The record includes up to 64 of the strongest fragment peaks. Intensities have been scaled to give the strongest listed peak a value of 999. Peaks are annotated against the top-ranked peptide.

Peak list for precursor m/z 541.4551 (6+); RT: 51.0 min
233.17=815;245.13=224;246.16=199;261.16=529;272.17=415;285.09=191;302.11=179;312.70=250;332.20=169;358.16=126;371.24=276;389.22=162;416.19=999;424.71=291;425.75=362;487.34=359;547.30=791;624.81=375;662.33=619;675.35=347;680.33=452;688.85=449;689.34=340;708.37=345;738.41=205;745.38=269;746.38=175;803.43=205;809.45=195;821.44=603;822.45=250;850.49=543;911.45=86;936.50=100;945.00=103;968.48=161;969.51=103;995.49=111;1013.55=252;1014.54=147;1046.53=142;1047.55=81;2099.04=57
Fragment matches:
y(4)	487.34
y(5)++	312.70
y(7)	850.49
y(7)++	425.75
y(8)	1013.55
y(15)++	945.00
b(3)	332.20
b(4)	389.22
y(15)-NH3++	936.50
First choice: FAIGSQVSEHSIVQDFTKQKYPEHAIRK
Estimated confidence: fairly high
Competing matches: none
Modified residues: none | Chemical formula: C146H227N41O43 | Calculated monoisotopic mass: 3242.6836 Da | Matched intensity: 18% | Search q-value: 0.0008 | Source protein: DNA replication licensing factor MCM5 (Mcm5, P49718) | Location: 683-710 | Protein's organism: Mus musculus | Precursor neutral mass: 3242.687 Da | Stretches of unproven order: F1-I3, S5-V13, Q14-K20, P22-E23, A25-K28

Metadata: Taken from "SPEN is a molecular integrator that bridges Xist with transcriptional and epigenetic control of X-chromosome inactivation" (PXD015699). Organism(s): Mus musculus. Sample details: material: nuclear extract; extract: GFP-trap immunoprecipitate. The protease used was trypsin. Data were collected with HCD fragmentation on Q Exactive HF-X.